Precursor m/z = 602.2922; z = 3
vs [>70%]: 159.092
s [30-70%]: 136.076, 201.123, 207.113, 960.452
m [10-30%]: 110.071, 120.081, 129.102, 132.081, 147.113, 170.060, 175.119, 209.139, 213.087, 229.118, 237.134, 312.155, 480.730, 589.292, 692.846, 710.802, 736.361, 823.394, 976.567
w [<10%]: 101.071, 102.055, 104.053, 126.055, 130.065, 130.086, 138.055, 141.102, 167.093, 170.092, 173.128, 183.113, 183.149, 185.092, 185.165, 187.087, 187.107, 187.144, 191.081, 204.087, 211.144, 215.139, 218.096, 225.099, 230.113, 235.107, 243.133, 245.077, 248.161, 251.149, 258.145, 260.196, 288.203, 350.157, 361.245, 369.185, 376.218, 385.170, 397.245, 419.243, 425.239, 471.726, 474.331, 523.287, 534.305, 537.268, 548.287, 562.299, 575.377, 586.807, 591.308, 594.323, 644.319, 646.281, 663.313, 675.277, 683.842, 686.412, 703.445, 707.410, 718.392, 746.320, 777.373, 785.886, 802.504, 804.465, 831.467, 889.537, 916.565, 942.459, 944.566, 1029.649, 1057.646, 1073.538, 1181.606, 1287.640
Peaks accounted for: y1 175.12; y3 589.29; y4 736.36; y5 823.39; y6 960.45; y6²⁺ 480.73; y7 1073.54; y7²⁺ 537.27; y8²⁺ 586.81; y9 1287.64; y9²⁺ 644.32; y10²⁺ 692.85; y11²⁺ 785.89; b2 235.11; y6-H2O²⁺ 471.73; y10-H2O²⁺ 683.84; y11-NH3²⁺ 777.37; a2 207.11; internal PD-CO 185.09; internal PD 213.09; internal HS 225.10; internal IH 251.15; internal PDV 312.16; internal PDVI 425.24; internal PDVIH 562.30; immonium H 110.07; immonium F 120.08; immonium Y 136.08; immonium W 159.09
Rank 1: AYWPDVIHSFPN(hexnac)R (strong, 85%)
Calculated mass: 1803.8580 Da
Matched intensity: 51%
Bond coverage: 10 of 12
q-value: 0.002
Protein: Ribonuclease T2 (RNASET2, O00584)
Measured neutral mass: 1803.855 Da

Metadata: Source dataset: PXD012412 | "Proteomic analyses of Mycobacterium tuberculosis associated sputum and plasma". Species listed for the study: Mycobacterium tuberculosis and Homo sapiens. Recorded for this sample: extract: FASP tryptic digest. Digestion of the proteins employed trypsin. Precursors were fragmented using HCD; instrument: Q Exactive.